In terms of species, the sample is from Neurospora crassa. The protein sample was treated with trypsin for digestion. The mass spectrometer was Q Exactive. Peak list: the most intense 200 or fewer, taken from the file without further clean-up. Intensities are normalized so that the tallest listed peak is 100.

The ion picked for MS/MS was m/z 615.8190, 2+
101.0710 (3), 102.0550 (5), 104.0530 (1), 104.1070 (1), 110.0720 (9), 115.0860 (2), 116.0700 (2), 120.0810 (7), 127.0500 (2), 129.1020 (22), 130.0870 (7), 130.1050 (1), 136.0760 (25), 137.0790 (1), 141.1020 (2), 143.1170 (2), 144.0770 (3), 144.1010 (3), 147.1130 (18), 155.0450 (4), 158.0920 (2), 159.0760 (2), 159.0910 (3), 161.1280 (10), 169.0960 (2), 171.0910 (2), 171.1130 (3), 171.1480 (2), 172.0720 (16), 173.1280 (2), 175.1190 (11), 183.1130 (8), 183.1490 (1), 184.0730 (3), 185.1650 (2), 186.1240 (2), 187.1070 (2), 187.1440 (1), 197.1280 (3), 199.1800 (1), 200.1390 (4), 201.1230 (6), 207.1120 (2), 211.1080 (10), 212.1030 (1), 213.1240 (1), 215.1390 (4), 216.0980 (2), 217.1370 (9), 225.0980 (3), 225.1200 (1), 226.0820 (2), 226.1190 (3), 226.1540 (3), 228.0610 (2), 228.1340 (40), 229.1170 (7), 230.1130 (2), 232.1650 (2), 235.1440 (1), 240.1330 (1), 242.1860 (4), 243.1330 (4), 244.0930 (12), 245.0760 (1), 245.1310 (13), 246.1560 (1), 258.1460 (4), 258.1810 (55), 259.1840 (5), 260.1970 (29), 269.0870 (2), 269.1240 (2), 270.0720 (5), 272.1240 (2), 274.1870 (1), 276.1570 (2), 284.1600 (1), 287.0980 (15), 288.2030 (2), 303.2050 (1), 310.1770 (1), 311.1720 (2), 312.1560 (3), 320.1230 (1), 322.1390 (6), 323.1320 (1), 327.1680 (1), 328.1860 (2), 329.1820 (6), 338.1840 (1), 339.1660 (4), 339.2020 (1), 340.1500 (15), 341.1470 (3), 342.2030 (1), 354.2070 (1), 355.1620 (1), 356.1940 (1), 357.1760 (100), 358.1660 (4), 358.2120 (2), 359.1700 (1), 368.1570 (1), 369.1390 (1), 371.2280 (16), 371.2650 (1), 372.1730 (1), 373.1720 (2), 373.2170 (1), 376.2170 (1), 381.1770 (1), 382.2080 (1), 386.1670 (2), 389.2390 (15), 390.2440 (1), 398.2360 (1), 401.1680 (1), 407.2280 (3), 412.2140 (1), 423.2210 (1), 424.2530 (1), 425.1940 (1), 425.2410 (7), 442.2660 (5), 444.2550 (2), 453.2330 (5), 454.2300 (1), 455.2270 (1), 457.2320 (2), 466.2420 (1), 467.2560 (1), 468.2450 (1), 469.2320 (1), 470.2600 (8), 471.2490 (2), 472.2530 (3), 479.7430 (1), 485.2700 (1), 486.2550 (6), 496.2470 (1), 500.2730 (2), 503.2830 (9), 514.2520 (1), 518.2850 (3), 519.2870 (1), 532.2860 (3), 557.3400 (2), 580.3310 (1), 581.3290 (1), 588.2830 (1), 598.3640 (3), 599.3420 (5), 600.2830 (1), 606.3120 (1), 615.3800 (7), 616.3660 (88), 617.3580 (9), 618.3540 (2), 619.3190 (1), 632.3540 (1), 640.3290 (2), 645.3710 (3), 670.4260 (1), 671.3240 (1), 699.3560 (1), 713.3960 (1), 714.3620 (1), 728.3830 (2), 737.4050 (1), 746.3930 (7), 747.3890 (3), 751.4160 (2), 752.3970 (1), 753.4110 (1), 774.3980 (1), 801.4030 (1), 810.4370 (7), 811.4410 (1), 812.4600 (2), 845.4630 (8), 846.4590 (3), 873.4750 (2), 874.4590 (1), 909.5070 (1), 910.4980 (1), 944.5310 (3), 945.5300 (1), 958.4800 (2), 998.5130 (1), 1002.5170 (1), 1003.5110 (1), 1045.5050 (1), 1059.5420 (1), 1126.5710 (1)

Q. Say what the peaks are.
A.
147.1130 → y1 +K
276.1570 → y2 +E
389.2390 → y3 +L
518.2850 → y4 +E
746.3930 → y6 +EV
845.4630 → y7 +V
944.5310 → y8 +V
172.0720 → b2 +NG
287.0980 → b3 +D
386.1670 → b4 +V
129.1020 → y1-H2O
130.0870 → y1-NH3
258.1460 → y2-H2O
371.2280 → y3-H2O
500.2730 → y4-H2O
599.3420 → y5-H2O
728.3830 → y6-H2O
155.0450 → b2-NH3
269.0870 → b3-H2O
270.0720 → b3-NH3
368.1570 → b4-H2O
369.1390 → b4-NH3
144.0770 → a2
102.0550 → imm. E
130.1050 → y1-H2O+i
390.2440 → y3+i
519.2870 → y4+i
846.4590 → y7+i
945.5300 → y8+i

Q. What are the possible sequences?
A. NGDVVEVELEK [0.90]

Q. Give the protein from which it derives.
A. Fumarylacetoacetate hydrolase (NCU07506, V5INW5), residues 262 to 272.

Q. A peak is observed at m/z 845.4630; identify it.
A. m/z 845.4630 = y7; the last 7 residues (VEVELEK), charge 1+.